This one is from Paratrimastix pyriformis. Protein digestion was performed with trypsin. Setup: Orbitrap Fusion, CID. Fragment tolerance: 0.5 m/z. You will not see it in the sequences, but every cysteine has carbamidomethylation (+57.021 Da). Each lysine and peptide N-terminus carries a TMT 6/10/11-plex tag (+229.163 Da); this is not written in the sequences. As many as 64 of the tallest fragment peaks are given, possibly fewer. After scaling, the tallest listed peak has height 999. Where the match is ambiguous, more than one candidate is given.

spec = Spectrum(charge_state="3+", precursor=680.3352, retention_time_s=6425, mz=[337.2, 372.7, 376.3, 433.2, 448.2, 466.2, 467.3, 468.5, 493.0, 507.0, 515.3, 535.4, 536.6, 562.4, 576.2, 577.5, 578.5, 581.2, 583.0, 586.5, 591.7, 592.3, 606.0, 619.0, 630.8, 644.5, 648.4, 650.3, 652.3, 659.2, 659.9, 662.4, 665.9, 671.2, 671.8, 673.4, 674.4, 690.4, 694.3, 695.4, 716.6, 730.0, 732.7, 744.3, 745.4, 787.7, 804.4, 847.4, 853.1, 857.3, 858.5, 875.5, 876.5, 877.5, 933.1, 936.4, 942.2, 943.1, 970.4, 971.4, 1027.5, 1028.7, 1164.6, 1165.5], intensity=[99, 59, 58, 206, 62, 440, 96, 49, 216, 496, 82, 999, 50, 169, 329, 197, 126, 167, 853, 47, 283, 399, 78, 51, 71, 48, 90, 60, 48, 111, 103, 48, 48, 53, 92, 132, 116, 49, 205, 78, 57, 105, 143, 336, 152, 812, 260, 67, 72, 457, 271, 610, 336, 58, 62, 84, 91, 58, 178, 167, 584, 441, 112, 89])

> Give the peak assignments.
b4++ = 337.2 | b2 = 448.2 | y3 = 466.2 | y3 M+1 = 467.3 | b7++ = 507.0 | b8++ = 535.4 | b3 = 576.2 | y4 = 581.2 | y9++ = 583.0 | b9++ = 592.3 | y10++ = 648.4 | b4 or b10++ = 673.4 | y5 = 694.3 | y5 M+1 = 695.4 | b11++ = 730.0 | y12++ = 732.7 | b5 = 744.3 | b5 M+1 = 745.4 | b12++ = 787.7 | a6 = 847.4 | b13++ = 853.1 | y6 = 857.3 | y6 M+1 = 858.5 | b6 = 875.5 | b6 M+1 = 876.5 | b14++ = 933.1 | y7 = 970.4 | y8 = 1027.5 | y8 M+1 = 1028.7 | y9 or b9-H2O = 1164.6

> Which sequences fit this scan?
AFQPAMHGLYLDMCR - 0.99